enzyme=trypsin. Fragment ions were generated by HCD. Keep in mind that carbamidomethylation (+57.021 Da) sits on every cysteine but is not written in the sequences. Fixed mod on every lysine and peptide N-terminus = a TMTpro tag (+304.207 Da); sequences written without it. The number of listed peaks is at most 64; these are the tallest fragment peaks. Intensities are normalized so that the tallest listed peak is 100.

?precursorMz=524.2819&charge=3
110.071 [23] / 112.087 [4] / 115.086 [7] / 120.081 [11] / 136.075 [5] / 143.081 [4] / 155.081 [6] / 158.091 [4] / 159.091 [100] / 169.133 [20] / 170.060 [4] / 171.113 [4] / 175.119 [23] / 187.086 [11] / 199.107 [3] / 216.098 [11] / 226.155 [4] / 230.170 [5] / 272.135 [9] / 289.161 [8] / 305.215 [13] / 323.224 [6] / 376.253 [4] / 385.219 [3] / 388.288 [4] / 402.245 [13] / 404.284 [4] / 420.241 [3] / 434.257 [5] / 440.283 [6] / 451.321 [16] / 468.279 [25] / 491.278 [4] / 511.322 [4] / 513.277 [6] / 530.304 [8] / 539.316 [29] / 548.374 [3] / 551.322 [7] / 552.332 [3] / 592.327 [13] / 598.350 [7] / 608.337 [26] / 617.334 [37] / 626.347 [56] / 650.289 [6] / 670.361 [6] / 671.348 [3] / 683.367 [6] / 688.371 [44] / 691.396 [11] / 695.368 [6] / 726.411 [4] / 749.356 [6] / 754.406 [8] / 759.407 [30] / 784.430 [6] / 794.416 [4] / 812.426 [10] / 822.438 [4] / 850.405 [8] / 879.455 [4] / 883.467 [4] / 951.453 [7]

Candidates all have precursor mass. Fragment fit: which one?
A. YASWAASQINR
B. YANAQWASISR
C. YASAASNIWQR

YASWAASQINR, listed as A. Matched b and y ions per candidate: 12 for A, 3 for B and 4 for C.

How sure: almost certain
What each peak is: 159.091: imm(W) | 626.347: b3 | 688.371: y6 | 617.334: y5 | 759.407: y7 | 539.316: b2 | 608.337: b3-H2O | 468.279: b1 | 175.119: y1 | 305.215: whole tag | 402.245: y3 | 216.098: internal SQ | 812.426: b4 | 272.135: y2-NH3 | 289.161: y2 | 530.304: y4 | 598.350: a3 | 115.086: internal AA-CO | 784.430: a4 | 440.283: a1 | 513.277: y4-NH3 | 670.361: y6-H2O | 136.075: imm(Y) | 158.091: y1-NH3 | 883.467: b5 | 794.416: b4-H2O | 112.087: imm(R-NH3) | 511.322: a2 | 143.081: internal AA | 385.219: y3-NH3 | 671.348: y6-NH3